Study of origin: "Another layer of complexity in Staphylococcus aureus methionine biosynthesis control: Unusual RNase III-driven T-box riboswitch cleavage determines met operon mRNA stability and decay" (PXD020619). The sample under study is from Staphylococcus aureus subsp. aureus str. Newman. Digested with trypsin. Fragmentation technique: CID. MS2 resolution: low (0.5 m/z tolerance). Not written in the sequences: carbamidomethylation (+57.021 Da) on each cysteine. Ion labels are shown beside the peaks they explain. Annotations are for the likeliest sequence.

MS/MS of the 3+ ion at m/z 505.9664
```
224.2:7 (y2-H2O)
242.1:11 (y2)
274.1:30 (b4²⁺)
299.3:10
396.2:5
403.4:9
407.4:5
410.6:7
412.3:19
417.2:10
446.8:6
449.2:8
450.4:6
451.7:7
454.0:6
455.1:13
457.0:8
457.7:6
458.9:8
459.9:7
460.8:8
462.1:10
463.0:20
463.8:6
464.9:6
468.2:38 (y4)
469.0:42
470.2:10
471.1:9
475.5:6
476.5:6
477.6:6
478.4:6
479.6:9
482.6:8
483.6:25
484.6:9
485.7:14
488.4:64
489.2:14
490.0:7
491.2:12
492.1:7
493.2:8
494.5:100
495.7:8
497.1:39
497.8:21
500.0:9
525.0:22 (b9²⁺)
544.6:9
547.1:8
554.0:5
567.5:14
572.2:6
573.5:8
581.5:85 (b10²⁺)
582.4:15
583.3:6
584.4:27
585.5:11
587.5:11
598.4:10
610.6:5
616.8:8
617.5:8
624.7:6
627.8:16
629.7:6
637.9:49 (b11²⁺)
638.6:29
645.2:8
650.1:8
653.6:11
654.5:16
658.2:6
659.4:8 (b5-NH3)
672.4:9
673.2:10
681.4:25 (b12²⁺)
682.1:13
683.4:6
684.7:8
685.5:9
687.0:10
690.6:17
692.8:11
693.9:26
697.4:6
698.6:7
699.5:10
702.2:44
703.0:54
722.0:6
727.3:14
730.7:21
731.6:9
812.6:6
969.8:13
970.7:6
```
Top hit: R(+10.01)R(+10.01)VDELTSALISK(+8.01)
Est. probability: 0.98
Source protein: DEAD-box ATP-dependent RNA helicase CshA (cshA, Q99SH6)
Position in protein: 251-263
Species: Staphylococcus aureus
Order not fixed by the main ion series: R1-D4, E5-A9